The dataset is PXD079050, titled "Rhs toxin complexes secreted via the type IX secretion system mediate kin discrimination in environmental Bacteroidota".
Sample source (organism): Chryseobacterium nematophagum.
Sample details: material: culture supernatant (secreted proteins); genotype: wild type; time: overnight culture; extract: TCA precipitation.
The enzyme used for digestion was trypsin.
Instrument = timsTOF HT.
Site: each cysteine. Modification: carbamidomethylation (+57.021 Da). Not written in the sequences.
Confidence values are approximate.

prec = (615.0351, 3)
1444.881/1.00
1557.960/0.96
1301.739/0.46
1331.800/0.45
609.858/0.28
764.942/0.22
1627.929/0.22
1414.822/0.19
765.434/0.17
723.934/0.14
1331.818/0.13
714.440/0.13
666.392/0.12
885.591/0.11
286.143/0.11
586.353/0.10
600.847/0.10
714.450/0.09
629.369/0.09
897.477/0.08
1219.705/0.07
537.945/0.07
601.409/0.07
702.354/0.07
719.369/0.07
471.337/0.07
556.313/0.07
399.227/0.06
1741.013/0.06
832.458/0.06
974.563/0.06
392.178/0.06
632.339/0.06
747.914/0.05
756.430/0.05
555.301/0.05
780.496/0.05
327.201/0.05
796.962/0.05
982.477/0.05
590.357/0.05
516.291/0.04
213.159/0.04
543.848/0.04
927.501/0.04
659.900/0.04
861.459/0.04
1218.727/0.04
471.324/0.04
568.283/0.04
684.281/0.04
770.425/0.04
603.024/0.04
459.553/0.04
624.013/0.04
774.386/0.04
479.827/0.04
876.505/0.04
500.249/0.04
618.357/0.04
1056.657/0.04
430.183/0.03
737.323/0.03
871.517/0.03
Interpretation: N(+0.98)GLLIIYDLIKDPVKK (prob. 60%) or something unlisted (prob. 40%)
Precursor neutral mass: 1842.083 Da
Fragment matches: 1444.881 = y12, 1557.960 = y13, 1331.800 = y11, 609.858 = y10^2+, 714.440 = y12-NH3^2+, 666.392 = y11^2+, 286.143 = b3, 586.353 = y5, 600.847 = y10-H2O^2+, 714.450 = y6, 629.369 = b11^2+, 399.227 = b4, 1218.727 = y10, 471.324 = y4